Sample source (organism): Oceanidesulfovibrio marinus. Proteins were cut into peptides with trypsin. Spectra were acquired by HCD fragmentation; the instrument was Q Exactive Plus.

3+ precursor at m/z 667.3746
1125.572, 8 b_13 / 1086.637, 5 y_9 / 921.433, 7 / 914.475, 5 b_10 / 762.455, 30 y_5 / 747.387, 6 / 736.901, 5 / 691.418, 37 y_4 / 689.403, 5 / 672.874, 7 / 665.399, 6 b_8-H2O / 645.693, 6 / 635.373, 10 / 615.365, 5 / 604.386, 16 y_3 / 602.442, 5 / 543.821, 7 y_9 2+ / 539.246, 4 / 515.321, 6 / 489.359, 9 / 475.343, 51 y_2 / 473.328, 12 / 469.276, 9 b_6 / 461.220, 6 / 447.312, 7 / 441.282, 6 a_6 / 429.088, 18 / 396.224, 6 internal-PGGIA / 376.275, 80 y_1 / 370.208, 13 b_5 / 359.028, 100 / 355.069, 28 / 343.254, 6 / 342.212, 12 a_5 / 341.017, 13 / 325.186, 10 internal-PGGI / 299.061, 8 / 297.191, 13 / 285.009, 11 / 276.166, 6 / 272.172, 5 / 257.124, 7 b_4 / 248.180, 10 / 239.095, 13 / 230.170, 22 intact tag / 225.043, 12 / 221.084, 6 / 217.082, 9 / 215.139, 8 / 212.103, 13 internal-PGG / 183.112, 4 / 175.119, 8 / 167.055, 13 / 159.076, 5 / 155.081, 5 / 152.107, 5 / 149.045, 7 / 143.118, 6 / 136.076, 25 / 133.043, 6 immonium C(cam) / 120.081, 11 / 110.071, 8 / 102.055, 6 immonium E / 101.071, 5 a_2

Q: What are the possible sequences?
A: AGAGLVTIAC[Carbamidomethyl]PGGIASEVK[TMT6plex]
How sure: firm